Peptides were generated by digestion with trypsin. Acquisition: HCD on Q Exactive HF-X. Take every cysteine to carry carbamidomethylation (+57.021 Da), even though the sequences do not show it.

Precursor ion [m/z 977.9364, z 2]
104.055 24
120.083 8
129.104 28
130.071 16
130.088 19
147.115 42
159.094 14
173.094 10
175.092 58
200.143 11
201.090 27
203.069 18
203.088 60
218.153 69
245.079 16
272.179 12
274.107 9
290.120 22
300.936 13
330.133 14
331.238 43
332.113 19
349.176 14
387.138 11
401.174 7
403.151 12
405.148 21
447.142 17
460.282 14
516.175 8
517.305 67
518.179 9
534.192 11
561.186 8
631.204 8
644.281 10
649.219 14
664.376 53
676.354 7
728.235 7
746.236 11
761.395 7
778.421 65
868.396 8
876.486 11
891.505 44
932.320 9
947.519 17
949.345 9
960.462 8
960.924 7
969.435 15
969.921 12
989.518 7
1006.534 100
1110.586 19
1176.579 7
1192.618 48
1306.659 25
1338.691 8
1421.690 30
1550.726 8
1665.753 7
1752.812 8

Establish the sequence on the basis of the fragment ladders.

The precursor appears at m/z 977.9364 with charge 2+; its neutral mass is 1953.858 Da.

y ladder from the C-terminus, baseline water + proton = 19.018:
y1 147.115: +128.097 = K
y2 218.153: +71.038 = A
y3 331.238: +113.085 = L/I
y4 460.282: +129.044 = E
y5 517.305: +57.023 = G
y6 664.376: +147.071 = F
y7 778.421: +114.045 = N
y8 891.505: +113.084 = L/I
y9 1006.534: +115.029 = D
y10 1192.618: +186.084 = W
y11 1306.659: +114.041 = N
y12 1421.690: +115.031 = maybe D
y13 1550.726: +129.036 = E
y14 1665.753: +115.027 = D
Step from the last y ion to MH+: 289.11 = an unread stretch

Reading from the N-terminal end, the b series starts at a proton (1.007):
b2 203.088: +202.081 = a gap that may be A + M, or T + T (this step gives no order)
b3 290.120: +87.032 = S
b4 405.148: +115.028 = D
b5 534.192: +129.044 = E
b6 649.219: +115.027 = maybe D
b8 949.345: +300.126 = a gap that may be H + Y, or N + W (this step gives no order)

Putting the steps together: [202.081 Da]SDE[115.027 Da]NWDLNFGELAK. This is not a full sequence. L = Leu or Ile.

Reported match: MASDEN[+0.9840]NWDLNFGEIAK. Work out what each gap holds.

Gap 202.081 -> MA (202.078)
Gap 115.027 -> N[+0.9840] (115.027)
Whole peptide: calculated 1953.841 Da, measured 1953.858.

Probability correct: 99%
Ions assigned: y9 (1006.534), y2 (218.153), y5 (517.305), y7 (778.421), b2 (203.088), a2 (175.092), y6 (664.376), y10 (1192.618), y8 (891.505), y3 (331.238), y1 (147.115), y12 (1421.690), y1-18 (129.104), y11 (1306.659), M immonium (104.055), b3 (290.120), b4 (405.148), y1-17 (130.088), SDE internal (332.113), SD internal (203.069), SDEN[+0.9840] internal (447.142), DE internal (245.079), p-17^2 (969.435), y4 (460.282), W immonium (159.094), b6 (649.219), ASDE internal (403.151), b5 (534.192), b4-18 (387.138), y2-18 (200.143), b7-17 (746.236), b8-17 (932.320), ASD internal (274.107), b8 (949.345), y13 (1550.726), b6-18 (631.204), F immonium (120.083), y14 (1665.753), y7-17 (761.395)